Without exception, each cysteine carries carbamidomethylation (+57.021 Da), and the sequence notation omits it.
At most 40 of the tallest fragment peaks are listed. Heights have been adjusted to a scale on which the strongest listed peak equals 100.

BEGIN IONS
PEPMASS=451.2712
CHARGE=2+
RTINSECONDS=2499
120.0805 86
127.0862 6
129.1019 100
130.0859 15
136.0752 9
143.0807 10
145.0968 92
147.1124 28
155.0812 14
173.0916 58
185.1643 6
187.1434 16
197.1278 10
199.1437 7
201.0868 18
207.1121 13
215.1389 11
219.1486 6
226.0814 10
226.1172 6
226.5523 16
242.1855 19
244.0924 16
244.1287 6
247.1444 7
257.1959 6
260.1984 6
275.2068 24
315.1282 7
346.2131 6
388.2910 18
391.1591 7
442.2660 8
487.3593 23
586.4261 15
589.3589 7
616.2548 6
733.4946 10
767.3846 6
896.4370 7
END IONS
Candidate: QALETVLK - 45% or KALEEALK - 45%
Precursor neutral mass: 900.528 Da
Marked peaks under the best match: 129.10 (y1-H2O), 147.11 (y1), 242.19 (y2-H2O), 130.09 (y1-NH3), 442.27 (prec-H2O++), 589.36 (y5), 260.20 (y2)

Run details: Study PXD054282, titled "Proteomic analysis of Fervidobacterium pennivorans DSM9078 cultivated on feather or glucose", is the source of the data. Sampled organism(s): Fervidobacterium pennivorans DSM 9078. Sample details: strain: DSM 9078; genome: CP003260. Proteins were cut into peptides with trypsin. The experiment used Orbitrap Exploris 480 as its mass spectrometer.